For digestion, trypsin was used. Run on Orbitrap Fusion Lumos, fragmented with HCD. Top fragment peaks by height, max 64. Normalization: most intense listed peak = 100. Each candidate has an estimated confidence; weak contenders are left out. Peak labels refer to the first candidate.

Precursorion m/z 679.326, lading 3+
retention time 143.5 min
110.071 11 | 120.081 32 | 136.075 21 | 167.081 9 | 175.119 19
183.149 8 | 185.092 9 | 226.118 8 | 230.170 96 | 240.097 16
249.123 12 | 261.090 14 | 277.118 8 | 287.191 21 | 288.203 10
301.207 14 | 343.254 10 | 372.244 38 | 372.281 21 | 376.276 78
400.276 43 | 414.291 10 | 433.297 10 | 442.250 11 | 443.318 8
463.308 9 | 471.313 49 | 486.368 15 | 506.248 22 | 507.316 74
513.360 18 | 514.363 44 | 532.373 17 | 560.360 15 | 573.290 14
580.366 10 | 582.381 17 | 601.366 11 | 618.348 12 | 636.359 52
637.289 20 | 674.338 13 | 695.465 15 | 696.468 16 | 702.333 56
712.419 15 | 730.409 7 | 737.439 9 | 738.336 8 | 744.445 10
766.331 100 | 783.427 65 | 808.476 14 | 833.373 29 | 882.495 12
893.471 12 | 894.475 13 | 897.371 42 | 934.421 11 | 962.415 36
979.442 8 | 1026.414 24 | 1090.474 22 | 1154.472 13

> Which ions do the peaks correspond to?
m/z 120.081: Imm-F
m/z 230.170: cleaved tag
m/z 376.276: y1
m/z 442.250: b2-CH4SO
m/z 506.248: b2
m/z 507.316: y2
m/z 573.290: b3-CH4SO
m/z 618.348: y3-H2O
m/z 636.359: y3
m/z 637.289: b3
m/z 702.333: b4-CH4SO
m/z 738.336: a4
m/z 766.331: b4
m/z 783.427: y4
m/z 833.373: b5-CH4SO
m/z 882.495: y5
m/z 897.371: b5
m/z 962.415: b6-CH4SO
m/z 1026.414: b6
m/z 1090.474: b7-CH4SO
m/z 1154.472: b7

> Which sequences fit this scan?
1. (tmt)-M(ox)EMEMEQVFEMK(tmt), secure, 98%

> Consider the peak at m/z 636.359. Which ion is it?
Peak m/z 636.359 -> y3: the last 3 residues (EMK), charge 1+.